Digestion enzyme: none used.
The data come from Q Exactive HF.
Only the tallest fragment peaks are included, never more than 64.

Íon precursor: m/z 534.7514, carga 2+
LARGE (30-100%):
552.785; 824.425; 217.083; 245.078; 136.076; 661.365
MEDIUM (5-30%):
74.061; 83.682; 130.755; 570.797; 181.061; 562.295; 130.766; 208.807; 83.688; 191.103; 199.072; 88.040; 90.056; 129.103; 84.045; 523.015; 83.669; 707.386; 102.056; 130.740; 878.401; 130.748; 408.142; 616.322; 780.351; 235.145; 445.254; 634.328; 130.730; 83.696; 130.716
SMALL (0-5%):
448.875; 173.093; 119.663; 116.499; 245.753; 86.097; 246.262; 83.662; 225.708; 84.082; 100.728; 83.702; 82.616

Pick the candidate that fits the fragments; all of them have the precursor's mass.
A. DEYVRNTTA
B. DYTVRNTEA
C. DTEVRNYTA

Candidate A: DEYVRNTTA. Matched b and y ions stand at 8 for A, 1 for B and 4 for C.

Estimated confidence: firm
Fragment annotation: Imm-T (74.06), Imm-E-H2O (84.05), a1 (88.04), y1 (90.06), Imm-E (102.06), Imm-Y (136.08), y2-H2O (173.09), y2 (191.10), a2 (217.08), b2 (245.08), b3 (408.14), y5 (562.30), y6 (661.37), y7 (824.43), b7 (878.40)